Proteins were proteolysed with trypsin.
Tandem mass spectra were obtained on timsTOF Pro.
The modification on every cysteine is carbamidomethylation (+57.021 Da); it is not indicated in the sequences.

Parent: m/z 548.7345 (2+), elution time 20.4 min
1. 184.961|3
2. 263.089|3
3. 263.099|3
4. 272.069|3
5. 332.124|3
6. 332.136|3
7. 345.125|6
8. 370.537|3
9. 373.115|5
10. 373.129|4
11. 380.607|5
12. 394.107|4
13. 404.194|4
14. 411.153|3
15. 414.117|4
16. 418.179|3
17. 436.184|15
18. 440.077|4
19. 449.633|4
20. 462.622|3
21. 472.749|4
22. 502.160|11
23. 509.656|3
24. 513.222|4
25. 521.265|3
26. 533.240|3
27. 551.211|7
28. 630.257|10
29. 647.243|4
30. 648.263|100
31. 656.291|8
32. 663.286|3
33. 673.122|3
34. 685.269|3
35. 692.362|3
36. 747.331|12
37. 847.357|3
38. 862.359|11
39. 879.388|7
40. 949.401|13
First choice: FSDVPDCEK, 0.99
Elemental formula: C46H69N11O18S; Calculated mass: 1095.4543 Da; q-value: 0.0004; Neutral mass: 1095.454 Da
Peaks accounted for:
* 332.124 = b3-H2O+
* 373.115 = internal PDC
* 436.184 = y3+
* 502.160 = internal PDCE
* 551.211 = y4+
* 630.257 = y5-H2O+
* 648.263 = y5+
* 747.331 = y6+
* 862.359 = y7+